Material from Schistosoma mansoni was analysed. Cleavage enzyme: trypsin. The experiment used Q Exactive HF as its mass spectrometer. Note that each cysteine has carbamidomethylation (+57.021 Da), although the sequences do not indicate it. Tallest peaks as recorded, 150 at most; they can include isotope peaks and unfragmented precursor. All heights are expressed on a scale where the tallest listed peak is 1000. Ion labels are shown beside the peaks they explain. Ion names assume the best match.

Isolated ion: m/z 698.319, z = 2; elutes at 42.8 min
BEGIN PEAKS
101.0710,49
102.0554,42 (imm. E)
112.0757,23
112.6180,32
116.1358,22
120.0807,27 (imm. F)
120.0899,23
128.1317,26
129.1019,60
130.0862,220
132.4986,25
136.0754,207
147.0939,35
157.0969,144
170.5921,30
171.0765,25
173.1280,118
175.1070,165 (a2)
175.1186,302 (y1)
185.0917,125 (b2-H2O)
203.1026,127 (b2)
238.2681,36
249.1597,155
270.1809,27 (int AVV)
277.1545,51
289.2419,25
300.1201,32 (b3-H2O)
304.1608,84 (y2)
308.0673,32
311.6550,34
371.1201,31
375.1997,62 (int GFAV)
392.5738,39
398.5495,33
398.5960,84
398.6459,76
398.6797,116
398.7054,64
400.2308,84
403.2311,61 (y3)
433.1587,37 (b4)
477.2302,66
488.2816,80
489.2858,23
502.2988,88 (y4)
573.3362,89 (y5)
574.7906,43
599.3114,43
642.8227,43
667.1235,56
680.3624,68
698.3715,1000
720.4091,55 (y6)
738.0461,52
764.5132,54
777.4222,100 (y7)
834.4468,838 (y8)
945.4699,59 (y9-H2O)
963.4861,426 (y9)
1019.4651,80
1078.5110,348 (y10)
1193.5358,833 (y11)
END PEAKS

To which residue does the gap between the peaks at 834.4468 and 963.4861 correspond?
Measured gap 129.0393 versus residue mass 129.0426: a match to glutamate (E).

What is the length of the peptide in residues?
The peptide is 13 residues long.

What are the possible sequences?
TTDDEGGFAVVER
Confidence: firm
Close rivals: -